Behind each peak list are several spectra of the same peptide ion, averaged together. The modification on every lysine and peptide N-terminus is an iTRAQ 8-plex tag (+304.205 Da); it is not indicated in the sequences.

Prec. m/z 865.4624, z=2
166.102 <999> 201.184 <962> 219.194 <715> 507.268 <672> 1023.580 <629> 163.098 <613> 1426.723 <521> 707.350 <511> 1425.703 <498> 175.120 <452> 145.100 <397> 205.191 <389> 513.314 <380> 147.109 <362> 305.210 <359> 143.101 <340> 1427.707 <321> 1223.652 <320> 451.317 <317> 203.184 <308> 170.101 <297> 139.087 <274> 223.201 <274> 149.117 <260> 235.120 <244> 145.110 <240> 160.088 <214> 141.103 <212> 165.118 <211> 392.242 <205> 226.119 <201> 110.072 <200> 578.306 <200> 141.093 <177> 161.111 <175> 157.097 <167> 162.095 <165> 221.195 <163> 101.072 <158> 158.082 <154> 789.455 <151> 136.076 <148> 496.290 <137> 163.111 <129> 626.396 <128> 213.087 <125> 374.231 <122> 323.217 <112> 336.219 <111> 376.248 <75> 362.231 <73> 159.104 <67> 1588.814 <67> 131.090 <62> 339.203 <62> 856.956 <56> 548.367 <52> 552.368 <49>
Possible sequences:
1. SDAEPHYLPQLR | near certain
Explained intensity: 38% | Bonds covered: 8 of 11 | Protein match: Cell division topological specificity factor (minE, P0A734) | Residues: 32-43 | Taxon: Escherichia coli | Order not fixed by the main ion series: P5-H6, P9-L11
What each peak is: b2 = 507.268; y8 = 1023.580; b10-17 iso1 = 1426.723; b4 = 707.350; b10-17 = 1425.703; y1 = 175.120; y4 = 513.314; whole tag = 305.210; b10-17 iso2 = 1427.707; y10 = 1223.652; b1 = 392.242; H immonium = 110.072; b3 = 578.306; Q immonium = 101.072; y6 = 789.455; Y immonium = 136.076; y4-17 = 496.290; y5 = 626.396; int(LPQ) = 339.203; parent-17^2 = 856.956

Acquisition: Species sampled: Escherichia coli. Fragmentation type: HCD.